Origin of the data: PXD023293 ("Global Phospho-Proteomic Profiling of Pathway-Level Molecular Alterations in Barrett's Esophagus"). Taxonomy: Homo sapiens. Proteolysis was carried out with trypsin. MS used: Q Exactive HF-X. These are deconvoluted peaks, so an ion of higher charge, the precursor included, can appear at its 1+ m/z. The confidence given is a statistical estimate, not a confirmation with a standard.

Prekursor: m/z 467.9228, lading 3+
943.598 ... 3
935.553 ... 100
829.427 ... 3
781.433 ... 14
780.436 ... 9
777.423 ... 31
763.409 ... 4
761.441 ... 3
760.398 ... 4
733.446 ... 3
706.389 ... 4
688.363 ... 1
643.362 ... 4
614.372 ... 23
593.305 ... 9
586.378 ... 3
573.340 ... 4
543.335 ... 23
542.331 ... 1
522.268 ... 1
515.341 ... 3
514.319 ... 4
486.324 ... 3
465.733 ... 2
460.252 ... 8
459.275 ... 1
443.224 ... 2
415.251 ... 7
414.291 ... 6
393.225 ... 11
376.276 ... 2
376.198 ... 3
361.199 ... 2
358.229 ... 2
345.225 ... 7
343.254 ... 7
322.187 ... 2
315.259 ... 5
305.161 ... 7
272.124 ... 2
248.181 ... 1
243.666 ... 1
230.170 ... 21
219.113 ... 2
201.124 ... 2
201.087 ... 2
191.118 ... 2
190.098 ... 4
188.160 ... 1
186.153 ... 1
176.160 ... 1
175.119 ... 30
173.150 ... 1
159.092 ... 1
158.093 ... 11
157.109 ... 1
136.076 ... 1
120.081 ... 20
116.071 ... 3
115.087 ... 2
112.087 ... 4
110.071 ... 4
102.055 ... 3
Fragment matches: y1 = 175.119; y3 = 345.225; y4 = 460.252; y5 = 573.340; y6 = 688.363; b1 = 358.229; b2 = 415.251; b3 = 514.319; b4 = 643.362; b6 = 829.427; y1-H2O = 157.109; y1-NH3 = 158.093; y4-NH3 = 443.224; a3 = 486.324; Imm-E = 102.055; Imm-R-NH3 = 112.087; cleaved tag = 230.170
Best hit: (+229.16)-QGVEADIN(+0.98)GLR [high, 99%]
Formula: C56[13C]4H101N16[15N]O21
Calculated mass: 1400.7462 Da
Bond coverage: 9 of 10
Measured neutral mass: 1400.747 Da